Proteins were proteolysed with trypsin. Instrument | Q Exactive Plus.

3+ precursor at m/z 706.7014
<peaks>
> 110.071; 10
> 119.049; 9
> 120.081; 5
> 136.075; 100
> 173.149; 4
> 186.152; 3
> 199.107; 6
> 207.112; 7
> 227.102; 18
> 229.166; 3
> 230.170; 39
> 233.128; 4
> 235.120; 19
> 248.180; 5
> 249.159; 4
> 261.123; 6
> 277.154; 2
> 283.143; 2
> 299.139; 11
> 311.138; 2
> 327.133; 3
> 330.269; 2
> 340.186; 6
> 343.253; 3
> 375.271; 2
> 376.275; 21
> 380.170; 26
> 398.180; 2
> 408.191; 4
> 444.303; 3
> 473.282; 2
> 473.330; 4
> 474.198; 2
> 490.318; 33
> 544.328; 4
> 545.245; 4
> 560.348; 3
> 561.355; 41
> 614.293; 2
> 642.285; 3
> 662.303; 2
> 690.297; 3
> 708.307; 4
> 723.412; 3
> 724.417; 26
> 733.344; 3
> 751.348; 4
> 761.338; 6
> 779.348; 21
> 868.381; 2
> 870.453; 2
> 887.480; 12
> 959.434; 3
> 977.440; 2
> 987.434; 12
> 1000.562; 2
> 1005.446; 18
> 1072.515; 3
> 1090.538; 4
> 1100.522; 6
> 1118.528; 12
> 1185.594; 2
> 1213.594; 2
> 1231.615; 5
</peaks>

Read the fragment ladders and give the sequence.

The precursor at m/z 706.7014 with charge 3+ has a neutral mass of 2117.082 Da.

y series read C-terminus first; origin at water plus a proton (19.018):
y1 376.275: +357.257 = K(+229.16)
y2 490.318: +114.043 = N
y3 561.355: +71.037 = A
y4 724.417: +163.062 = Y
y5 887.480: +163.063 = Y
y6 1000.562: +113.082 = L/I
Remaining mass between the last y ion and MH+: 1117.53 = residues not identified by this step

b ladder, starting at 1.007 for a proton, read from the N-terminus:
b2 235.120: +234.113 = a mass that would fit A + Y, or F + S, or H + P
b3 398.180: +163.060 = Y
b4 545.245: +147.065 = F
b5 708.307: +163.062 = Y
b6 779.348: +71.041 = A
b8 1005.446: +226.098 = a mass that would fit E + P
b9 1118.528: +113.082 = L/I
b10 1231.615: +113.087 = L/I

Combined: <234.113>YFYA<226.098>LLYYANK[TMT6plex]. These steps give only the mass of each gap. I and L are not distinguished.

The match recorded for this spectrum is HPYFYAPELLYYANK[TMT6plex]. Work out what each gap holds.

- HP: calculated 234.112, observed 234.113
- PE: calculated 226.095, observed 226.098
Its calculated mass is 2117.083 Da, and the precursor gives 2117.082.

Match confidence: 99%
Peak assignments: 376.275: y1, 490.318: y2, 561.355: y3, 724.417: y4, 887.480: y5, 1000.562: y6, 235.120: b2, 398.180: b3, 545.245: b4, 708.307: b5, 779.348: b6, 1005.446: b8, 1118.528: b9, 1231.615: b10, 544.328: y3-NH3, 870.453: y5-NH3, 380.170: b3-H2O, 690.297: b5-H2O, 761.338: b6-H2O, 987.434: b8-H2O, 1100.522: b9-H2O, 1213.594: b10-H2O, 1090.538: a9, 199.107: internal PE-CO, 227.102: internal PE, 233.128: internal PY-CO, 249.159: internal LY-CO, 261.123: internal PY, 277.154: internal LY, 283.143: internal YF-CO, 299.139: internal YY-CO, 311.138: internal YF, 327.133: internal YY, 340.186: internal PEL, 408.191: internal PYF, 474.198: internal YFY, 110.071: immonium H, 120.081: immonium F, 136.075: immonium Y, 230.170: tag ion